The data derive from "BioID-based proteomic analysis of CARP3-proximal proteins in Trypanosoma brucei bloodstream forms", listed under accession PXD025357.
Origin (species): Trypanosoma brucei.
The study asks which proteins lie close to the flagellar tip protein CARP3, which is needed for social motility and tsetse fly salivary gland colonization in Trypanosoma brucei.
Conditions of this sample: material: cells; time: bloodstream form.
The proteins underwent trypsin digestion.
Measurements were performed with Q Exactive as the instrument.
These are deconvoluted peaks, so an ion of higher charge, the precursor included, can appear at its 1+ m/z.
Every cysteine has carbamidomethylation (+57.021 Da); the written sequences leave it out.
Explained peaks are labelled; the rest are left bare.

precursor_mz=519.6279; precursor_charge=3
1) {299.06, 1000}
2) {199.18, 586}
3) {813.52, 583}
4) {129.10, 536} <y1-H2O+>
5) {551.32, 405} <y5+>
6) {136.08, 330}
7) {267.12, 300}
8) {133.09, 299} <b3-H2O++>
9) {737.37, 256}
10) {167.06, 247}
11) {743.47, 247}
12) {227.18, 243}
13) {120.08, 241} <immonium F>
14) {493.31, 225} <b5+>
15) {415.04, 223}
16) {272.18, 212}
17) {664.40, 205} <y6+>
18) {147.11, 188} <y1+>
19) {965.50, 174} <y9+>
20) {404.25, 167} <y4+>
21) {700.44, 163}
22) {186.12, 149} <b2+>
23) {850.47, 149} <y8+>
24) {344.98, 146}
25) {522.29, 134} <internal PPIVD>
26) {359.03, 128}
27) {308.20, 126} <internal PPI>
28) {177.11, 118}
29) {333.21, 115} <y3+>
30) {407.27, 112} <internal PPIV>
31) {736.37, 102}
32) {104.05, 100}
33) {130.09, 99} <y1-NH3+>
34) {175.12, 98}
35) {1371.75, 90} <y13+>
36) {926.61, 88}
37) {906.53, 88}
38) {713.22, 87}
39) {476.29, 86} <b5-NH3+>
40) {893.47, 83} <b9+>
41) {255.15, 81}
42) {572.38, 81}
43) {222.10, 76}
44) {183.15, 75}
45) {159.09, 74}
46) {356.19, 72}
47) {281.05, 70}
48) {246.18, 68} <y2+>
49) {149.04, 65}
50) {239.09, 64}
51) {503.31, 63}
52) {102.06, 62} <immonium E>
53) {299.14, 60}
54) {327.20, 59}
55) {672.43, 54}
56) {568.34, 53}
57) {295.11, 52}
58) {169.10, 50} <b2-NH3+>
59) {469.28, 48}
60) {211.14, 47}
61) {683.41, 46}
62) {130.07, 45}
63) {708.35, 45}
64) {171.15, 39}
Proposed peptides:
  GKPPIVDGELFASVK: very strong
Modifications: none | Chemical formula: C72H117N17O21 | Theoretical neutral mass: 1555.8610 Da | Precursor error: +0.6 ppm | Intensity explained: 36% | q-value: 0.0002 | Species: Trypanosoma brucei